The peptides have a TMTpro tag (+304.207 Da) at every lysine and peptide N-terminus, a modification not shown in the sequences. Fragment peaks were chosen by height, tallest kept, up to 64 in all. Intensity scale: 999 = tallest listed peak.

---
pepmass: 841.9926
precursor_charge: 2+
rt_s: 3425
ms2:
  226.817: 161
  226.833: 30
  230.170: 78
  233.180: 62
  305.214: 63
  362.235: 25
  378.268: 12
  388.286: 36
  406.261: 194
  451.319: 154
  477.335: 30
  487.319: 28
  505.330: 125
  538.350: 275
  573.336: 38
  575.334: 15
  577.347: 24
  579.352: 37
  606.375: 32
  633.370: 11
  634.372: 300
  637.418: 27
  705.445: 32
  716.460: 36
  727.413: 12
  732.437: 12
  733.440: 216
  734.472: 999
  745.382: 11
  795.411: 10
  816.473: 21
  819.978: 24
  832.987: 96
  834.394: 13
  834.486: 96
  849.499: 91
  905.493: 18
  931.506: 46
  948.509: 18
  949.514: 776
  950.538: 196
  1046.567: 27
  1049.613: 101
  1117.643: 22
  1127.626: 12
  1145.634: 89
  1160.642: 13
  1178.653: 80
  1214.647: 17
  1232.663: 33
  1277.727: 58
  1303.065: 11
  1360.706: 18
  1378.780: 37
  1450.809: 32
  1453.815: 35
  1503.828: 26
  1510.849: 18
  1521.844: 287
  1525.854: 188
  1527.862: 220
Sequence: TVEVTDPVSK
Probability: 0.99
PTMs: only the fixed ones; Formula: C62[13C]14H129N13[15N]4O24; Mass error: -2.4 ppm; Bond coverage: 9 of 9; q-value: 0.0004; Protein's organism: Bdellovibrio bacteriovorus; Neutral mass: 1681.971 Da; Stretches of unproven order: none
Interpreted peaks:
mz,ion
451.319,y1
538.350,y2
637.418,y3
734.472,y4
849.499,y5
950.538,y6
1049.613,y7
1178.653,y8
1277.727,y9
406.261,b1
505.330,b2
634.372,b3
733.440,b4
834.486,b5
949.514,b6
1046.567,b7
1145.634,b8
1232.663,b9
716.460,y4-H2O
1160.642,y8-H2O
487.319,b2-H2O
816.473,b5-H2O
931.506,b6-H2O
1127.626,b8-H2O
1214.647,b9-H2O
378.268,a1
477.335,a2
606.375,a3
705.445,a4
1117.643,a8
832.987,parent-H2O²⁺
305.214,cleaved tag

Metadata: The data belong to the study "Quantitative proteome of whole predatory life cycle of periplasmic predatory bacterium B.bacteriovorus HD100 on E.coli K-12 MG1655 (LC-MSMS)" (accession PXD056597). The analysed material came from Bdellovibrio bacteriovorus HD100. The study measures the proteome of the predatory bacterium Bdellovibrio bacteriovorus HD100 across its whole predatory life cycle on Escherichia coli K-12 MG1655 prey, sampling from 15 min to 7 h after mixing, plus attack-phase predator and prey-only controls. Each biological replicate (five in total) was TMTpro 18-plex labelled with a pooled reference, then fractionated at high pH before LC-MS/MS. The sample: strain: HD100 and K-12 MG1655; material: cell pellet; genotype: wild type; medium: Ca/HEPES buffer. Proteolysis was carried out with trypsin. MS/MS acquired on Orbitrap Fusion Lumos.